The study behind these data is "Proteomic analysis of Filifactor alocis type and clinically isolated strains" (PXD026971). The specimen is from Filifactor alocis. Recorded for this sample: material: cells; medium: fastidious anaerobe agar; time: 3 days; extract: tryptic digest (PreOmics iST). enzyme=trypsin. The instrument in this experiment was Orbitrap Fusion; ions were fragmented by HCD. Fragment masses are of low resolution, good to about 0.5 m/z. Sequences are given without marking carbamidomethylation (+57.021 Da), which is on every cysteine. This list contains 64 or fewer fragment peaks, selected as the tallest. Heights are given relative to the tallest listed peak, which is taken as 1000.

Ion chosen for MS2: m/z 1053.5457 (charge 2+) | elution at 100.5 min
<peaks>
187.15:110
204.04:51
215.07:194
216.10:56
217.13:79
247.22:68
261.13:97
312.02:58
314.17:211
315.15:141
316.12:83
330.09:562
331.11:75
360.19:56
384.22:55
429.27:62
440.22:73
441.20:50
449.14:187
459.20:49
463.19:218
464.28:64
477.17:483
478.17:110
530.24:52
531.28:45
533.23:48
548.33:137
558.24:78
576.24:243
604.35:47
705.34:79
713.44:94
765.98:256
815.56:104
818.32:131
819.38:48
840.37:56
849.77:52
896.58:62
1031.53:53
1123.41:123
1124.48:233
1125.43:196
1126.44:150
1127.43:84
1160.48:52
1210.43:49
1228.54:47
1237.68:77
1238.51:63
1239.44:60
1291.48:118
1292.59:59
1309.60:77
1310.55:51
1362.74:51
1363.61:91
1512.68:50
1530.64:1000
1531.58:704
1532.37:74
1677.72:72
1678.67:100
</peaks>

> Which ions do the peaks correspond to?
204.04 is y(2) +GK; 533.23 is y(5) +ETV; 604.35 is y(6) +A; 705.34 is y(7) +T; 818.32 is y(8) +L; 1031.53 is y(10) +NV; 1160.48 is y(11) +E; 1291.48 is y(12) +M; 1362.74 is y(13) +A; 1530.64 is y(15) +PA; 765.98 is y(15)^2+; 217.13 is b(2) +TD; 330.09 is b(3) +I; 477.17 is b(4) +F; 576.24 is b(5) +V; 187.15 is y(2)-17; 1512.68 is y(15)-18; 312.02 is b(3)-18; 459.20 is b(4)-18; 558.24 is b(5)-18; 449.14 is a(4); 548.33 is a(5); 815.56 is b(8) or y(16)^2+; 478.17 is b(4) M+1; 819.38 is y(8) M+1; 1292.59 is y(12) M+1; 1531.58 is y(15) M+1

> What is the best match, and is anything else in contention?
TDIFVPAAMENVLTAETVGK (firm, 99%)

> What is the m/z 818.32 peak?
mz=818.32; ion=y(8); description=the last 8 residues (LTAETVGK), charge 1+

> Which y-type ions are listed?
y2, y5, y6, y7, y8, y10, y11, y12, y13 and y15.

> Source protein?
Glutamate dehydrogenase (gluD, D6GU59), residues 295 to 314.

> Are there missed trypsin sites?
Missed sites: 0.